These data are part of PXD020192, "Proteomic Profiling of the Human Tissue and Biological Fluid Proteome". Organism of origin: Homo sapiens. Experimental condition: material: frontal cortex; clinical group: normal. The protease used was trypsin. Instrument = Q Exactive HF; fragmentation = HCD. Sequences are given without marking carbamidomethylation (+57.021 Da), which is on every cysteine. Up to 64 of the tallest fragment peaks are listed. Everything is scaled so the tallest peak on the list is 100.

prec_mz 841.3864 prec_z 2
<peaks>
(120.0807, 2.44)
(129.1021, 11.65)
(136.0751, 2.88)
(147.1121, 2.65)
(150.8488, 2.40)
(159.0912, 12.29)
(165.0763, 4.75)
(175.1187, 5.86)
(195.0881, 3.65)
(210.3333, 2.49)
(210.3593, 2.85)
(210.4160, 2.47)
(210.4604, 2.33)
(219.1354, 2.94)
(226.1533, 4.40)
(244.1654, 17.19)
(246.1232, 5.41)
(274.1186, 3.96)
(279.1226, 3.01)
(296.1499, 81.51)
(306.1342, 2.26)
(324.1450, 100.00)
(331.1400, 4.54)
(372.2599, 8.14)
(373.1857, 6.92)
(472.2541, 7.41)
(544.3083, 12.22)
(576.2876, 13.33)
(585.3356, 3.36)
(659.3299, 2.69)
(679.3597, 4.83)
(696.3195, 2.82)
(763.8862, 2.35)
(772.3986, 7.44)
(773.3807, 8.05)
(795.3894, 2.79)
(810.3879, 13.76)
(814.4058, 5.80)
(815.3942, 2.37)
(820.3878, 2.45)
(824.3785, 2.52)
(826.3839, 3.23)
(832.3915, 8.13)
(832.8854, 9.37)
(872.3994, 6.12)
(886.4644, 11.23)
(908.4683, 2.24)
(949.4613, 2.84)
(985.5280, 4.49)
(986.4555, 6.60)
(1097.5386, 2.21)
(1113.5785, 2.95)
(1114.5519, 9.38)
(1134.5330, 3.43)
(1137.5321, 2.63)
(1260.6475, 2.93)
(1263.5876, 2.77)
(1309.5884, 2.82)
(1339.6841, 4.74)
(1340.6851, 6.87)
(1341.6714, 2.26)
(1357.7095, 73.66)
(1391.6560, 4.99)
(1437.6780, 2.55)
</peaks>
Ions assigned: y(1) +R (175.1187) | y(8) (810.3879) | y(11)(2+) +GQR (576.2876) | b(2) +SW (274.1186) | b(3) +G (331.1400) | b(8) (872.3994) | y(9)-NH3 (949.4613) | y(11)-NH3 (1134.5330) | y(12)-NH3 (1263.5876) | a(2) (246.1232) | parent-H2O(2+) (832.3915) | parent-NH3(2+) (832.8854) | imm(F) (120.0807) | imm(Y) (136.0751) | imm(W) (159.0912)
Peptide matches: {"SWGAEGQRPGFGYGGR": "70%"}
Precursor neutral mass: 1680.758 Da